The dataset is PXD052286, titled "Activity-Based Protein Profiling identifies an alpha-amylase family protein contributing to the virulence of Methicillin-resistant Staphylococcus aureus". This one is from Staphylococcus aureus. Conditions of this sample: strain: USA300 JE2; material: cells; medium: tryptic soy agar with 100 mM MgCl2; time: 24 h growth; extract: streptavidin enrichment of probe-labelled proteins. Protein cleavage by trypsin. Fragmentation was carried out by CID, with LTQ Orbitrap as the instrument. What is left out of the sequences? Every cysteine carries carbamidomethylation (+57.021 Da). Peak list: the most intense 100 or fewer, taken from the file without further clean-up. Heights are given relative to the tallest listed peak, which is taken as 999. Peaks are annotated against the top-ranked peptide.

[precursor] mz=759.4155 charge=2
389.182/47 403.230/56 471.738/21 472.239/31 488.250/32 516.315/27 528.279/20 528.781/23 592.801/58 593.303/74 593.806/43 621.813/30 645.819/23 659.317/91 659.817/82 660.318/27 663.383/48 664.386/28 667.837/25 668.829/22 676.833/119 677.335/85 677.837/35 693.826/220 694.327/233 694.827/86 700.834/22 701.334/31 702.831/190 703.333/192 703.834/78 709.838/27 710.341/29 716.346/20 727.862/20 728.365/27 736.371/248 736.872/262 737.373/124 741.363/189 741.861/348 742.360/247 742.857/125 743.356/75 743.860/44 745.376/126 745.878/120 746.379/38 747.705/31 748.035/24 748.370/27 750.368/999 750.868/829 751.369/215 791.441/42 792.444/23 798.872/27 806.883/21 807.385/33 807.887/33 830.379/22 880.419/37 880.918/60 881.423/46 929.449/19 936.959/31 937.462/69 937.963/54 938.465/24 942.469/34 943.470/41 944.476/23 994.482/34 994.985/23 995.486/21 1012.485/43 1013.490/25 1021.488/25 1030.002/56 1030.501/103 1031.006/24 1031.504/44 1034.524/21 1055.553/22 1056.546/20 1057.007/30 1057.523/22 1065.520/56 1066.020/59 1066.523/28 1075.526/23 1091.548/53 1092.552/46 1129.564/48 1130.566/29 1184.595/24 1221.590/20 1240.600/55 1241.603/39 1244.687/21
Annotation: {"741.36": "b7-H2O"}
Suggested sequence: TALENVMEGLITVK [tentative]
Precursor neutral mass: 1516.816 Da